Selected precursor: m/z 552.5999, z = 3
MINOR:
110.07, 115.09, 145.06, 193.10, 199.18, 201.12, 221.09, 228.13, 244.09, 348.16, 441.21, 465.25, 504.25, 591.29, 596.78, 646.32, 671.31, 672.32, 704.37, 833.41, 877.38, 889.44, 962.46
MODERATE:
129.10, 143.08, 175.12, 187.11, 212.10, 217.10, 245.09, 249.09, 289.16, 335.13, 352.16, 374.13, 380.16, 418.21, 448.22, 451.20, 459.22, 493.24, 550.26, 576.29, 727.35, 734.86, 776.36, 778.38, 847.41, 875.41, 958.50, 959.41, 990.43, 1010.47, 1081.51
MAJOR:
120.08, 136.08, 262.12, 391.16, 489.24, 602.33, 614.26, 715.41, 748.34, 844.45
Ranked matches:
#1 M(+15.99)TVVQAYVGDTHYR	firm
Mods: oxidation on M1 | Explained intensity: 18% | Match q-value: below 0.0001 | Observed mass: 1654.778 Da
Labelled peaks:
* 748.34 = y6
* 136.08 = imm. Y
* 175.12 = y1
* 847.41 = y7
* 1010.47 = y8
* 1081.51 = y9
* 576.29 = y4
* 249.09 = b2
* 596.78 = y10-NH3++
* 110.07 = imm. H
* 348.16 = b3
* 221.09 = a2
* 646.32 = b6
Probable co-eluting peptide: FNEILAENR/2 at m/z 553.29, with b2 262.12, y2 289.16, b3 391.16, y3 418.21, y4 489.24, b4 504.25, y5 602.33, y6 715.41, y7 844.45, y8 958.50

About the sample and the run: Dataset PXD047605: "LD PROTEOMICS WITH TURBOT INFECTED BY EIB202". The sample under study is from Scophthalmus maximus. The sample: material: liver lipid droplets; time: 48 hours post-injection; treatment: PBS injection (control). Enzymatic digestion was performed using trypsin. Instrument: Q Exactive HF (fragmentation by HCD).